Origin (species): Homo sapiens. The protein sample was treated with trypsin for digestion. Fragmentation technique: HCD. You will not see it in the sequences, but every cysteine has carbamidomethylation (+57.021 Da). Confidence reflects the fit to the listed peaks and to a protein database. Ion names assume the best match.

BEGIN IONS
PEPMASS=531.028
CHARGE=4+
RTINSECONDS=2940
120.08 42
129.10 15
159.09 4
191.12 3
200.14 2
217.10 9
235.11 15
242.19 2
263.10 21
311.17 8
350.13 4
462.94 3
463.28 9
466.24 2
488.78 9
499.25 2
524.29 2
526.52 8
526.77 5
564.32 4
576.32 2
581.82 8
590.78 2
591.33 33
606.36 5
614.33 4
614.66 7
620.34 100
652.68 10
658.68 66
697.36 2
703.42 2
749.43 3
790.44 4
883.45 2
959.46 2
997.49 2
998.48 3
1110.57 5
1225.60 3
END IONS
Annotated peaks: 524.29 [y4]; 311.17 [y5^2 +P]; 749.43 [y6 +K]; 488.78 [y8^2 +NL]; 581.82 [y9^2 +W]; 591.33 [y14^3]; 620.34 [y15^3 +S]; 658.68 [y16^3 +D]; 263.10 [b2 +FD]; 350.13 [b3 +S]; 959.46 [b8]; 235.11 [a2]; 526.52 [precursor-H2O^4]; 526.77 [precursor-NH3^4]; 242.19 [internal-LK]; 120.08 [F immonium]; 159.09 [W immonium]
Putative peptide: FDSPERNLWNLKPFTTR
Confidence: very strong, 99%
Molecular formula: C97H145N27O27; Calculated mass: 2120.0803 Da; Protein match: Signal transducer and activator of transcription 5A (STAT5A, P42229)